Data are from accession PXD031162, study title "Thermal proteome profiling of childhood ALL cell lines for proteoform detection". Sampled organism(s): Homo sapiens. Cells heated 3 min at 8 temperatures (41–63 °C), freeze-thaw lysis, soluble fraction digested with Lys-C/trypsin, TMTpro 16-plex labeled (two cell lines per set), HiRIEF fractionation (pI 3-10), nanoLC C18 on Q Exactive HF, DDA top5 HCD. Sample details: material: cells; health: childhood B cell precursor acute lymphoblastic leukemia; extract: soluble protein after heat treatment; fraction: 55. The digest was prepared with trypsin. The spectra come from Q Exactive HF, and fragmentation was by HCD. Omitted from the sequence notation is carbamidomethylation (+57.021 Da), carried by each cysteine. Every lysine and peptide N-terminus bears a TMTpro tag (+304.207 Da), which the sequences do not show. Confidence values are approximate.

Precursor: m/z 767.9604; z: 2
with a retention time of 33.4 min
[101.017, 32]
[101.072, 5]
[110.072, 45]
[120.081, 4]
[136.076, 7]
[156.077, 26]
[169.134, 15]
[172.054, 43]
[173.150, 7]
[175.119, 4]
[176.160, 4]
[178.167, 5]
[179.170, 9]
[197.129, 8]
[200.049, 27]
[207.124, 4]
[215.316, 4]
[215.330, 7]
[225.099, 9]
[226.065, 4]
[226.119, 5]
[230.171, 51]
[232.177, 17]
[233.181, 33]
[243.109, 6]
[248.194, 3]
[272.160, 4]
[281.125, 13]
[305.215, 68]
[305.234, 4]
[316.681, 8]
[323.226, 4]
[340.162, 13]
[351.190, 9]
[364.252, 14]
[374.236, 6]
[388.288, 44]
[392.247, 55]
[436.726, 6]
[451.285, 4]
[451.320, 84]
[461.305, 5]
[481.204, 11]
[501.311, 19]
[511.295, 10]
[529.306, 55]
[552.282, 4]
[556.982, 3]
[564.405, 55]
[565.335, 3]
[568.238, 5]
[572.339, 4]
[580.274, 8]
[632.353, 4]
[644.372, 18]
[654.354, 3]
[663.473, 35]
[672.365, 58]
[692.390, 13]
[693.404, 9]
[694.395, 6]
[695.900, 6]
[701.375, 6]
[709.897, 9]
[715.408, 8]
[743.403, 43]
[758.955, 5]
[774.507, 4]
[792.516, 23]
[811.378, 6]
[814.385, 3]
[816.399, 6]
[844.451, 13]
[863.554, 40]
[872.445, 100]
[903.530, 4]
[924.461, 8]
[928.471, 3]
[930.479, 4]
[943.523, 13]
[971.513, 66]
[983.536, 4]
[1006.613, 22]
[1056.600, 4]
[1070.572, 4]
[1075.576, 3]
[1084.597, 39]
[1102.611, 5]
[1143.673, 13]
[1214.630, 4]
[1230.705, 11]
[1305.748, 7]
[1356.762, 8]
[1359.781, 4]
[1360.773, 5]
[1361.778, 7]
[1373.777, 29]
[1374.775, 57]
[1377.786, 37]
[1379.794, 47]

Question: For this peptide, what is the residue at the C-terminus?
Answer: K = lysine.

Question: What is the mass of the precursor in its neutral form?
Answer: Multiplying (m/z − 1.00728) by 2 gives a neutral mass of 1533.906 Da.

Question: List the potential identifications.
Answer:
* SHE(+14.02)AEVLK (highly likely, 90%)

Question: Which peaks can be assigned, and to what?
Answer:
m/z 872.445: b5
m/z 451.320: y1
m/z 305.215: intact tag
m/z 971.513: b6
m/z 672.365: b3
m/z 564.405: y2
m/z 529.306: b2
m/z 392.247: b1
m/z 110.072: immonium H
m/z 743.403: b4
m/z 863.554: y5
m/z 1084.597: b7
m/z 663.473: y3
m/z 792.516: y4
m/z 1006.613: y6
m/z 501.311: a2
m/z 644.372: a3
m/z 364.252: a1
m/z 1143.673: y7
m/z 281.125: HE(+14.02) internal
m/z 844.451: a5
m/z 943.523: a6
m/z 481.204: HE(+14.02)AE internal
m/z 511.295: b2-H2O
m/z 715.408: a4
m/z 436.726: b5 2+
m/z 758.955: precursor-H2O 2+
m/z 1056.600: a7
m/z 774.507: y4-H2O
m/z 572.339: y7 2+
m/z 654.354: b3-H2O